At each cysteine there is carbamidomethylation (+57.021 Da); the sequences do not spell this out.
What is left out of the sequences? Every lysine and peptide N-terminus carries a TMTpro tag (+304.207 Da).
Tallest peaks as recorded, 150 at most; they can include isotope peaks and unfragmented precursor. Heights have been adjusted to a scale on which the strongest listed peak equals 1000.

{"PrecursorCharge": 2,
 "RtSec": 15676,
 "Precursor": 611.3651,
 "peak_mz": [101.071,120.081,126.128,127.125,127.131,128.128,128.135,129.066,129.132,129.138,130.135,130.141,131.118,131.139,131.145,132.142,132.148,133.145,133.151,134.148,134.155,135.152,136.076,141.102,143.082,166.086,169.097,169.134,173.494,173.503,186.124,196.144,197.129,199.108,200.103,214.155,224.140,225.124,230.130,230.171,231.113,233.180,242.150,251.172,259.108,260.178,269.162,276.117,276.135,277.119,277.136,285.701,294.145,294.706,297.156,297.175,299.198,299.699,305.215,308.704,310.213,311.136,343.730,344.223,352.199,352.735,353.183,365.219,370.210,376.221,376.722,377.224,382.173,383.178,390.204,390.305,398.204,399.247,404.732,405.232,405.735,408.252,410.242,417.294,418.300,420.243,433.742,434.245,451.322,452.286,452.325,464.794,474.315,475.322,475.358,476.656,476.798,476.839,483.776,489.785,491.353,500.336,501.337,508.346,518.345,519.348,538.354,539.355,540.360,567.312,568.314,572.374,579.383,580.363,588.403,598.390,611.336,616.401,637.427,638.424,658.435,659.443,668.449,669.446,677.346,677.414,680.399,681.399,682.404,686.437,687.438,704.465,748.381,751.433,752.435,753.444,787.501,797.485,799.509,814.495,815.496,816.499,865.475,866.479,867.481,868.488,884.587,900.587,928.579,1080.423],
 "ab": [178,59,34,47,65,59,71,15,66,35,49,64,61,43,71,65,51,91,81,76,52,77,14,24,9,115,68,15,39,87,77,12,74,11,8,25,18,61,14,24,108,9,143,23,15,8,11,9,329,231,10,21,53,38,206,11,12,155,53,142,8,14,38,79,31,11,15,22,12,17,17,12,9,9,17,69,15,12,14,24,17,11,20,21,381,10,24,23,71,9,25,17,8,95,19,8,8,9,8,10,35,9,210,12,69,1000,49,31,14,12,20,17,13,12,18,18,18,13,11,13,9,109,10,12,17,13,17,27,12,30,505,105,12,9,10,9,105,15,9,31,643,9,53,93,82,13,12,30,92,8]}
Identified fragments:
y1: 166.086
y2: 294.145
b1: 418.300
b2: 519.348
b3: 616.401
b4: 687.438
b5: 815.496
b6: 928.579
y2-H2O: 276.135
y2-NH3: 277.119
y3-NH3: 390.204
b2-H2O: 501.337
b3-H2O: 598.390
b5-H2O: 797.485
a1: 390.305
a2: 491.353
a3: 588.403
a4: 659.443
a5: 787.501
a6: 900.587
int(PA-CO): 141.102
int(PA): 169.097
int(TP): 199.108
int(AQ): 200.103
int(QL-CO): 214.155
int(QL): 242.150
int(PAQ): 297.156
int(QLQ): 370.210
int(TPAQ): 398.204
int(PAQL): 410.242
immonium Q: 101.071
immonium F: 120.081
whole tag: 305.215
reporter ion: 126.128
reporter ion: 127.125
reporter ion: 127.131
reporter ion: 128.128
reporter ion: 128.135
reporter ion: 129.132
reporter ion: 129.138
reporter ion: 130.135
reporter ion: 130.141
reporter ion: 131.139
reporter ion: 131.145
reporter ion: 132.142
reporter ion: 132.148
reporter ion: 133.145
reporter ion: 133.151
reporter ion: 134.148
reporter ion: 134.155
reporter ion: 135.152
y2-H2O iso1: 277.136
b5 iso1: 816.499
Putative peptide: LTPAQLQF
Posterior probability: 99%
Elemental formula: C51[13C]7H93N11[15N]2O15 | Calculated monoisotopic mass: 1220.7090 Da | Precursor mass error: +5.5 ppm | Cleavages seen: 7 of 7 | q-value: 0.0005 | From protein: Cytochrome c oxidase assembly factor 3 homolog, mitochondrial (Coa3, Q9D2R6) | Organism: Mus musculus | Measured neutral mass: 1220.716 Da | Termini: one end was not made by the enzyme | Residues whose order the peaks leave open: none

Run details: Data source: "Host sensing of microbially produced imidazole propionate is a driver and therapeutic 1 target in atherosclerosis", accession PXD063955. The sample material stems from Mus musculus. The sample was digested using trypsin. For these measurements the instrument was Orbitrap Fusion and fragmentation was done by HCD.